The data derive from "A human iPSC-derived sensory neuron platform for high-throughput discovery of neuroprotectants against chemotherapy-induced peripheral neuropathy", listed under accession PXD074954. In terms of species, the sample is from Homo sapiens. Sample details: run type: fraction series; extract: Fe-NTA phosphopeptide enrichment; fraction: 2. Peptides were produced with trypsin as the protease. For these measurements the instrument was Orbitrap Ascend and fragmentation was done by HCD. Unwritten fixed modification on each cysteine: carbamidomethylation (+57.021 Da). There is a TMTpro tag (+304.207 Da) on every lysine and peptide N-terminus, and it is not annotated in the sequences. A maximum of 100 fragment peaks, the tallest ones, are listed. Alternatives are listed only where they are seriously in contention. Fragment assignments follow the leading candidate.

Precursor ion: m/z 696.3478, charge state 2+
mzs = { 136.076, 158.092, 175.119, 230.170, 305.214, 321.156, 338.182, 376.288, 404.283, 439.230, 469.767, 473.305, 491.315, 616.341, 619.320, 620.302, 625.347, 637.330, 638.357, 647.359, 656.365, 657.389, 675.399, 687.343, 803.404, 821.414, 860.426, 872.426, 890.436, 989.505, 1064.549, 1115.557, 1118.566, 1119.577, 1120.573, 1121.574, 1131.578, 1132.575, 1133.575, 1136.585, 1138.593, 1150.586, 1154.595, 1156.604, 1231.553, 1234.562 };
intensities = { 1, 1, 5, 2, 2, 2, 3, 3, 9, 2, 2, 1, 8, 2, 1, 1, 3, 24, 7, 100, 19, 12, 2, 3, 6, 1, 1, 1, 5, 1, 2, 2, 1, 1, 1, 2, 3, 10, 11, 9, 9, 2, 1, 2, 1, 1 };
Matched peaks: y_1 (175.119), y_2 (338.182), y_3 (439.230), y_5 (637.330), b_1 (404.283), b_2 (491.315), y_1-17 (158.092), y_2-17 (321.156), y_5-18 (619.320), y_5-17 (620.302), y_7-98 (803.404), y_8-98 (890.436), b_2-18 (473.305), b_4-98 (657.389), a_1 (376.288), precursor-98^2 (647.359), precursor-18^2 (687.343), imm Y (136.076), intact tag (305.214)
Sequences that fit:
* VSPS(+79.97)PTTYR, probability 0.95
Modifications: phosphorylation on S4
Chemical formula: C52[13C]7H96N13[15N]2O21P
Monoisotopic mass: 1390.6818 Da
Precursor error: -0.6 ppm
Intensity explained: 66%
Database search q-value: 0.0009
Protein: Breakpoint cluster region protein (BCR, P11274)
Species: Homo sapiens